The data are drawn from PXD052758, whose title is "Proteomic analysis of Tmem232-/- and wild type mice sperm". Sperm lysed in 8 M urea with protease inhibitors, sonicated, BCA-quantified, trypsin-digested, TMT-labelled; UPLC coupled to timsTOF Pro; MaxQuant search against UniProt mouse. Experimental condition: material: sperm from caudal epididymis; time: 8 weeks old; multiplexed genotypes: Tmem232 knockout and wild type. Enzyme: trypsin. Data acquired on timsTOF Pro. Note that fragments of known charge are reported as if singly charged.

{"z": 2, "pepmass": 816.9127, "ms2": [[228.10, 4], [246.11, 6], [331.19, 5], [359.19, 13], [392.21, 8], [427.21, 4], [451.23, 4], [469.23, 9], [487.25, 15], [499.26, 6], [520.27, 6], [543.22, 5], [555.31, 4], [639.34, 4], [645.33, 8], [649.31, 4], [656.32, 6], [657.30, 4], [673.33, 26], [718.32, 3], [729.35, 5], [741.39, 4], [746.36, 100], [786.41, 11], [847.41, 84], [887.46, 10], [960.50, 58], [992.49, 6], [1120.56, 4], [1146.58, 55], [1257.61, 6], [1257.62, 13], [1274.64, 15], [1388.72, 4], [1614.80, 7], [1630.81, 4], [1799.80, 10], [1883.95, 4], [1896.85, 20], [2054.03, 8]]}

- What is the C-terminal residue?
  Lysine, written K.

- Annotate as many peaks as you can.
  392.21  y4
520.27  y5
649.31  y6
746.36  y7
847.41  y8
960.50  y9
1146.58  y10
1274.64  y11
246.11  b3
359.19  b4
487.25  b5
673.33  b6
786.41  b7
887.46  b8
729.35  y7-NH3
1257.61  y11-NH3
228.10  b3-H2O
469.23  b5-H2O
645.33  a6
499.26  int ALQW

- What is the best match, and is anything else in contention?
  SSALQWLTPEQTSGK
Confidence in the match: firm

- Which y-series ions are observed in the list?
  y4, y5, y6, y7, y8, y9, y10 and y11.

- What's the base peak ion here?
  m/z 746.36 is y7: the last 7 residues (PEQTSGK), charge 1+.

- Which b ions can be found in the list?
  b3, b4, b5, b6, b7 and b8.

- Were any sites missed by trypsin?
  The peptide contains none.